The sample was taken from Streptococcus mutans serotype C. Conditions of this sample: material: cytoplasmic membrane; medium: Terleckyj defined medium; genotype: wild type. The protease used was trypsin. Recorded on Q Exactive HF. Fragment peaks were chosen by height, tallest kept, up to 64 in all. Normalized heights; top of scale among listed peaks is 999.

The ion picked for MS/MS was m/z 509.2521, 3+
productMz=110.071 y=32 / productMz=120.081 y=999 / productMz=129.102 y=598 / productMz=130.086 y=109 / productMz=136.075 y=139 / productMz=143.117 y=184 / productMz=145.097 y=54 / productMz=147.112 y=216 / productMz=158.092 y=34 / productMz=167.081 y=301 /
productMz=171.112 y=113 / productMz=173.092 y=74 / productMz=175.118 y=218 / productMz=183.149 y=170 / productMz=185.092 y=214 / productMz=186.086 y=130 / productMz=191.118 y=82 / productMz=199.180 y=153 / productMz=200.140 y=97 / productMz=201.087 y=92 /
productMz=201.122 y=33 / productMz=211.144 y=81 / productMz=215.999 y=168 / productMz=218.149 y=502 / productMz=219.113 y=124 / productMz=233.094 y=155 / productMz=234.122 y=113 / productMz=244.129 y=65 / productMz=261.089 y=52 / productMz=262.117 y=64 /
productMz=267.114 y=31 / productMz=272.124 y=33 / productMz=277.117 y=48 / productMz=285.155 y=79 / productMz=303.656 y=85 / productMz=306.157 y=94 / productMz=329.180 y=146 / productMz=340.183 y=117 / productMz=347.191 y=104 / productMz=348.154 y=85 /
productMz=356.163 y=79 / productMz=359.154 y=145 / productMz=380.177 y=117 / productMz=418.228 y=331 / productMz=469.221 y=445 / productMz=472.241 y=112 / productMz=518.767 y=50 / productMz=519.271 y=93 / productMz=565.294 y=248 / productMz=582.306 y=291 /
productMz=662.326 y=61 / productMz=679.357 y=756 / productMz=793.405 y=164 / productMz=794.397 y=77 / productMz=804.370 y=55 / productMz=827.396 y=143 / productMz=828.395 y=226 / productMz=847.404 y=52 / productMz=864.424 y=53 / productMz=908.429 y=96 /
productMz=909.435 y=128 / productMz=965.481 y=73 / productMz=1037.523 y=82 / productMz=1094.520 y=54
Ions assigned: 175.118: y1 +R; 306.157: y2 +M; 469.221: y3 +Y; 582.306: y4 +L; 679.357: y5 +P; 340.183: y5^2; 793.405: y6 +N; 864.424: y7 +A; 965.481: y8 +T; 1094.520: y9 +E; 171.112: b2 +VA; 285.155: b3 +N; 847.404: b8; 158.092: y1-NH3; 143.117: a2; 120.081: immonium F; 136.075: immonium Y
Peptide: VANFETANPLYMR
ID confidence: 0.99
Modified residues: none | Elemental formula: C68H104N18O20S | Monoisotopic mass: 1524.7395 Da | Mass error: -3.3 ppm | Explained intensity: 38% | Cleavages seen: 11 of 12 | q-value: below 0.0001 | Neutral mass: 1524.734 Da
Likely co-fragmented peptide: EMLIKDDLFAEAK (3+), giving 147.112: y1; 218.149: y2; 261.089: b2; 347.191: y3; 418.228: y4; 565.294: y5; 908.429: y8